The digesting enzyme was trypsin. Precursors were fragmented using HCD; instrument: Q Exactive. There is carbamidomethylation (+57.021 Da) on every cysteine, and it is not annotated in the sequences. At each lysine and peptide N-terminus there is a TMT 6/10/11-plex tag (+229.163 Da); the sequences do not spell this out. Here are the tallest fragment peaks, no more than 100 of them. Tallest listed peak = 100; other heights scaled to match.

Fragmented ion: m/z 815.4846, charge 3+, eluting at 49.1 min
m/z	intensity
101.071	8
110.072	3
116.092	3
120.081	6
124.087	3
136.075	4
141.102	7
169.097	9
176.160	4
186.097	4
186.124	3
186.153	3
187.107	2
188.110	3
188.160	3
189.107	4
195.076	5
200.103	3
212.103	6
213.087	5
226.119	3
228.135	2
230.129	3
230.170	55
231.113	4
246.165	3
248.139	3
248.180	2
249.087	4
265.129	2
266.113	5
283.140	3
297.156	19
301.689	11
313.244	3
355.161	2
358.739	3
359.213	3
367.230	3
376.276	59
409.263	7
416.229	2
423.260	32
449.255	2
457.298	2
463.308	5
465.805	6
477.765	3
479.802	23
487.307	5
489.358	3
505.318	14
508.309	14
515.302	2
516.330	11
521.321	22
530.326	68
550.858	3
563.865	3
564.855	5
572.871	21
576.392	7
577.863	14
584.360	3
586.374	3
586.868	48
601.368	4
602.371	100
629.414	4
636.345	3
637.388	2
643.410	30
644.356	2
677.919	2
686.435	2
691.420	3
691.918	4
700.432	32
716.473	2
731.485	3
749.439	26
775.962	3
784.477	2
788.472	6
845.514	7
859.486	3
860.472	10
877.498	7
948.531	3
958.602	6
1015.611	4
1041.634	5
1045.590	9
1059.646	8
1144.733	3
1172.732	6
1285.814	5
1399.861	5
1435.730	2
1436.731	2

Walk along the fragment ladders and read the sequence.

Precursor m/z = 815.4846, charge = 3+, neutral mass = 2443.432 Da.

Beginning at water plus a proton (19.018), read the y ions from the C-terminus:
y1 376.276: +357.258 = K(+229.16)
y2 505.318: +129.042 = E
y3 602.371: +97.053 = P
y4 749.439: +147.068 = F
y5 877.498: +128.059 = Q
y6 948.531: +71.033 = A
y7 1045.590: +97.059 = P
From the final y ion to the full peptide (MH+): 1398.85 = unidentified residues

b series, N-terminal residue first, counted from a proton (1.007):
b1 359.213: +358.206 = E with the terminal +229.16
b2 716.473: +357.260 = K(+229.16)
b3 845.514: +129.041 = E
b4 958.602: +113.088 = L/I
b5 1059.646: +101.044 = T
b6 1172.732: +113.086 = L/I
b7 1285.814: +113.082 = L/I
b8 1399.861: +114.047 = N

The match is EKEITIINPAQFPEK (calculated mass 2443.429 Da). The steps do not tell L from I, so the letters chosen there are not shown by the ladders.

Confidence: almost certain
What each peak is: 376.276: y1; 505.318: y2; 602.371: y3; 301.689: y3^2; 749.439: y4; 877.498: y5; 948.531: y6; 1045.590: y7; 359.213: b1; 716.473: b2; 358.739: b2^2; 845.514: b3; 423.260: b3^2; 958.602: b4; 479.802: b4^2; 1059.646: b5; 530.326: b5^2; 1172.732: b6; 586.868: b6^2; 1285.814: b7; 643.410: b7^2; 1399.861: b8; 700.432: b8^2; 784.477: b10^2; 487.307: y2-H2O; 584.360: y3-H2O; 859.486: y5-H2O; 860.472: y5-NH3; 1041.634: b5-H2O; 521.321: b5-H2O^2; 577.863: b6-H2O^2; 691.420: b8-H2O^2; 691.918: b8-NH3^2; 775.962: b10-NH3^2; 1144.733: a6; 141.102: int PA-CO; 169.097: int PA; 200.103: int AQ; 212.103: int NP; 228.135: int IN; 283.140: int NPA; 297.156: int PAQ; 101.071: immonium Q; 120.081: immonium F; 230.170: intact tag